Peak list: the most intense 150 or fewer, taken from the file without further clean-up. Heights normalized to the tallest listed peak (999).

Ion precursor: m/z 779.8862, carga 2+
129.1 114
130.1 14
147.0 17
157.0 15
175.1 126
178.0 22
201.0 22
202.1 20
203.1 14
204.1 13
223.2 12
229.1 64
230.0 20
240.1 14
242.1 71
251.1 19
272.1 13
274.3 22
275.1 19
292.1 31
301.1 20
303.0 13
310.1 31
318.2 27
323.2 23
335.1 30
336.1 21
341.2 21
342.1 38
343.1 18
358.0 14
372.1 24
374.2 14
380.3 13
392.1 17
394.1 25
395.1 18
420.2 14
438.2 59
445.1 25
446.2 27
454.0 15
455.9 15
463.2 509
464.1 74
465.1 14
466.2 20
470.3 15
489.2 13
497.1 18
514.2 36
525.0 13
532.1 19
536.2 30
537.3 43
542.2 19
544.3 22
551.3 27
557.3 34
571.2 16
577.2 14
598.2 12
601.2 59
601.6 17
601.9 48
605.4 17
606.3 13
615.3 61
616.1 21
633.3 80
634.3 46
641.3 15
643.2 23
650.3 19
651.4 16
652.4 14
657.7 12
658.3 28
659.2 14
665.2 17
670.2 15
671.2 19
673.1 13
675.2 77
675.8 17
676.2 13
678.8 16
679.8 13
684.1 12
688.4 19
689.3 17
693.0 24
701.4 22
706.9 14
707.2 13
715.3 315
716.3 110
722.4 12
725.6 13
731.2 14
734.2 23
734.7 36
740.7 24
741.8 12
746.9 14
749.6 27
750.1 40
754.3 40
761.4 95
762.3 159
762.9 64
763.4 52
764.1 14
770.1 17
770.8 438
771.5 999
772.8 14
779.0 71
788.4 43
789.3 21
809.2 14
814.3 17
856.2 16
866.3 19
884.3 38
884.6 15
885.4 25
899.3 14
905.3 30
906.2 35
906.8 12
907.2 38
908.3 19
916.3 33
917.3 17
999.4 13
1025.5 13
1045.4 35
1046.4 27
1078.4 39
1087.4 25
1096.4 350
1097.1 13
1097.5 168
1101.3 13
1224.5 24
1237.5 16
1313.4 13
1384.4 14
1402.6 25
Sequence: EVEREQLPDKC(+57.02)R
Confidence in the match: 99%
PTMs: carbamidomethylation on C11; Formula: C63H107N21O23S; Precursor error: +0.6 ppm; Share of listed intensity explained: 38%; Bond coverage: 9 of 11; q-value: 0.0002; Order taken from the database: E3-R4, P8-D9
Interpreted peaks:
ion	m/z
y1	175.1
y2	335.1
y3	463.2
y5	675.2
y6	788.4
y7	916.3
y8	1045.4
y11^2+	715.3
b2	229.1
b4	514.2
b5	643.2
b7	884.3
b9	1096.4
b10	1224.5
y2-17	318.2
y3-18	445.1
y3-17	446.2
y5-17	658.3
b6-17	754.3
b9-18	1078.4
a2	201.0
a5	615.3
prec-18^2+	770.8
y3 M+1	464.1
y5-17 M+1	659.2
y6 M+1	789.3
y7 M+1	917.3
y8 M+1	1046.4

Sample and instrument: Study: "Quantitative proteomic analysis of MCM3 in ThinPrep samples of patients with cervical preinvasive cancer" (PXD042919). This sample is of Homo sapiens origin. The sample: material: cervical cytology cells (ThinPrep liquid-based sample); method: Orbitrap Fusion Lumos, DDA. Cleaved with trypsin. Fragments were measured at unit resolution, so match them within 0.5 m/z.